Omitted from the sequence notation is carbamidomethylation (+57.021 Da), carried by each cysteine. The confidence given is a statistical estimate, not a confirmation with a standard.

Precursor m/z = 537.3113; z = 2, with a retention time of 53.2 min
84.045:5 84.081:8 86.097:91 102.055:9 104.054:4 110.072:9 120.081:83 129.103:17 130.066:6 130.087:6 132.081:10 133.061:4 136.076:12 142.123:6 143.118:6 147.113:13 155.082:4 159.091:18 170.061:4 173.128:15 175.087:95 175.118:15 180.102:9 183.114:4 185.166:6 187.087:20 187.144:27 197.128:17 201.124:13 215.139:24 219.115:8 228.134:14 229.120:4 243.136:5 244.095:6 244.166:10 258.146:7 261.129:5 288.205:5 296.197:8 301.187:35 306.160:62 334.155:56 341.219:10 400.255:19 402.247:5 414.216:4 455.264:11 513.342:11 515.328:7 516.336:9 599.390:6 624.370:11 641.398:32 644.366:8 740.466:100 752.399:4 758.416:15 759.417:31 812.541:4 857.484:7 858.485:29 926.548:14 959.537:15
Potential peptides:
1. FWVQIVGPK (near certain)
PTMs: none
Chemical formula: C54H80N12O11
Calculated mass: 1072.6070 Da
Precursor mass error: +1.0 ppm
Backbone bonds with an ion: 8 of 8
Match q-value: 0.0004
Taxon: Psylliodes chrysocephalus
Order not shown by the fragments: none
Peak identities:
84.045 5 imm Q-NH3
84.081 8 imm K-NH3
86.097 91 imm L/I
102.055 9 ?
104.054 4 ?
110.072 9 ?
120.081 83 imm F
129.103 17 y1-H2O
130.066 6 ?
130.087 6 y1-NH3
132.081 10 ?
133.061 4 ?
136.076 12 ?
142.123 6 ?
143.118 6 ?
147.113 13 y1
155.082 4 int. GP
159.091 18 imm W
170.061 4 ?
173.128 15 ?
175.087 95 ?
175.118 15 ?
180.102 9 ?
183.114 4 ?
185.166 6 ?
187.087 20 ?
187.144 27 ?
197.128 17 ?
201.124 13 ?
215.139 24 ?
219.115 8 ?
228.134 14 int. VQ
229.120 4 ?
243.136 5 ?
244.095 6 ?
244.166 10 y2
258.146 7 ?
261.129 5 ?
288.205 5 ?
296.197 8 ?
301.187 35 y3
306.160 62 a2
334.155 56 b2
341.219 10 int. VQI
400.255 19 y4
402.247 5 ?
414.216 4 int. WVQ
455.264 11 y8-NH3^2+
513.342 11 y5
515.328 7 ?
516.336 9 ?
599.390 6 ?
624.370 11 y6-NH3
641.398 32 y6
644.366 8 ?
740.466 100 y7
752.399 4 ?
758.416 15 ?
759.417 31 ?
812.541 4 ?
857.484 7 ?
858.485 29 ?
926.548 14 y8
959.537 15 ?

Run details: Derived from Psylliodes chrysocephalus. Experimental condition: material: whole body, adult females (pool of 4). Enzyme used for proteolysis: trypsin. Precursors were fragmented using HCD; instrument: Q Exactive.